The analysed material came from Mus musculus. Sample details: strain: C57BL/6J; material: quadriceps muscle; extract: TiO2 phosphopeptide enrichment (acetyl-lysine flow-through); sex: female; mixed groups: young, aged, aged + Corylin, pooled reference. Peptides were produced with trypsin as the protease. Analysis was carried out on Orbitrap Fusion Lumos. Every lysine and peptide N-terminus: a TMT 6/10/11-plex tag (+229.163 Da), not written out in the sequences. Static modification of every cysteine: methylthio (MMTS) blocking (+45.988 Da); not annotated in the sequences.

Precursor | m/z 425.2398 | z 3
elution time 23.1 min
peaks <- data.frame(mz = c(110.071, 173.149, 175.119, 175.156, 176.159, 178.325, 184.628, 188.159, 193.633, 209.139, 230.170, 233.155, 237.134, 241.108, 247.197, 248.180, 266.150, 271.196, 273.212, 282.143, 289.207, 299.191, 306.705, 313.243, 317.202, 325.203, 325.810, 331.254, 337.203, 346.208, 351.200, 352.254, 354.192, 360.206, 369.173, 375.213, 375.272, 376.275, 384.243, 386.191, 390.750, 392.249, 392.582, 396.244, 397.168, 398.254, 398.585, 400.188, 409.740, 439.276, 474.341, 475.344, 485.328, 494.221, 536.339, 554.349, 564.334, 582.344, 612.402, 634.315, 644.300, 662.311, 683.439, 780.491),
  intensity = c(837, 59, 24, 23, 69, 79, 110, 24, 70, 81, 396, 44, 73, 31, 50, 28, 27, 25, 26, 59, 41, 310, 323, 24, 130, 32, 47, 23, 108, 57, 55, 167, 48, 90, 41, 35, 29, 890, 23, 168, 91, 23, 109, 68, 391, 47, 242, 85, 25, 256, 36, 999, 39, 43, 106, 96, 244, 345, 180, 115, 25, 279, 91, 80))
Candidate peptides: {"S[Phospho]PPAHVK": 0.99}
PTMs: phosphorylation on S1 | Theoretical neutral mass: 1272.6997 Da | Error: -1.7 ppm | Intensity explained: 66% | Bonds covered: 6 of 6 | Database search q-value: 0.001 | Observed mass: 1272.698 Da
Marked peaks:
* 376.275 = y1
* 475.344 = y2
* 612.402 = y3
* 306.705 = y3^2
* 683.439 = y4
* 780.491 = y5
* 390.750 = y5^2
* 439.276 = y6^2
* 397.168 = b1
* 494.221 = b2
* 662.311 = b4
* 400.188 = b5^2
* 396.244 = b2-H3PO4
* 564.334 = b4-H3PO4
* 644.300 = b4-H2O
* 351.200 = b5-H3PO4^2
* 369.173 = a1
* 634.315 = a4
* 392.582 = precursor-H3PO4^3
* 209.139 = HV-CO internal
* 237.134 = HV internal
* 266.150 = PPA internal
* 110.071 = imm H
* 230.170 = cleaved tag